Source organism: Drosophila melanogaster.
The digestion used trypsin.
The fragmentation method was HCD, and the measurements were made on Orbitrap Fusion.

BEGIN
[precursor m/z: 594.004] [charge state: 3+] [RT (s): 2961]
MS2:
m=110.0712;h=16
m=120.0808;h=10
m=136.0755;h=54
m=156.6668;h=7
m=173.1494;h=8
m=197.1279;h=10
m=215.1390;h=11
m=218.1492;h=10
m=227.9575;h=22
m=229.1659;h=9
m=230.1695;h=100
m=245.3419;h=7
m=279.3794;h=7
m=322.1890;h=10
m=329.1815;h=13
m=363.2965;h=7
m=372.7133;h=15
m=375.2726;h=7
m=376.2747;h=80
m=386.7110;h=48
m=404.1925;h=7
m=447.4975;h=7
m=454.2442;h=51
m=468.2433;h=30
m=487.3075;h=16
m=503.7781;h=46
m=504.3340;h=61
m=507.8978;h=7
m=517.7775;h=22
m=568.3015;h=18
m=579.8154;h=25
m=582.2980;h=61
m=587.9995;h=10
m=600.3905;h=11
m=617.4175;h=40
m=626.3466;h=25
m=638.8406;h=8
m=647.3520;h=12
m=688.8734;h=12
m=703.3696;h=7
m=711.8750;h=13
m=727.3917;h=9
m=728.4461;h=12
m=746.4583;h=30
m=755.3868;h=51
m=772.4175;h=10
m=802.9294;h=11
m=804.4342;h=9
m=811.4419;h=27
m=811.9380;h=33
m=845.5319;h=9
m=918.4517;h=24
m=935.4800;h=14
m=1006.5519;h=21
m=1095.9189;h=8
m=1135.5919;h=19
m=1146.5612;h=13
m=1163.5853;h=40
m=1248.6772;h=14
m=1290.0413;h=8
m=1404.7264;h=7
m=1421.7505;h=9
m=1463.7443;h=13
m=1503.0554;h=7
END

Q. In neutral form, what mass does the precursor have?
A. With 1.00728 as the proton mass, (m/z − 1.00728) × 3 = 1778.990 Da.

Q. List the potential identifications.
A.
  [TMT6plex]-QREEYVELQK[TMT6plex] (confidence 98%)

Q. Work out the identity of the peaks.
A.
imm(Y): 136.0755
whole tag: 230.1695
b3++: 322.1890
y1+: 376.2747
b4++: 386.7110
b5++: 468.2433
y2-NH3+: 487.3075
y2+: 504.3340
b6++: 517.7775
b7++: 582.2980
p-H2O+++: 587.9995
y3-NH3+: 600.3905
y3+: 617.4175
b3-NH3+: 626.3466
b8++: 638.8406
y9-NH3++: 703.3696
y4-H2O+: 728.4461
y4+: 746.4583
b4-NH3+: 755.3868
b4+: 772.4175
y5+: 845.5319
b5-NH3+: 918.4517
b5+: 935.4800
a7+: 1135.5919
b7-NH3+: 1146.5612
b7+: 1163.5853
y8-H2O+: 1248.6772
b9+: 1404.7264

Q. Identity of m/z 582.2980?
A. At m/z 582.2980 the ion is b7++, which denotes the first 7 residues (QREEYVE), charge 2+.

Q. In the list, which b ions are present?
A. b3, b4, b5, b6, b7, b8 and b9.

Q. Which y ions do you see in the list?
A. y1, y2, y3, y4 and y5.

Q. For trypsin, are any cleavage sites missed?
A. 1, C-terminal to R2.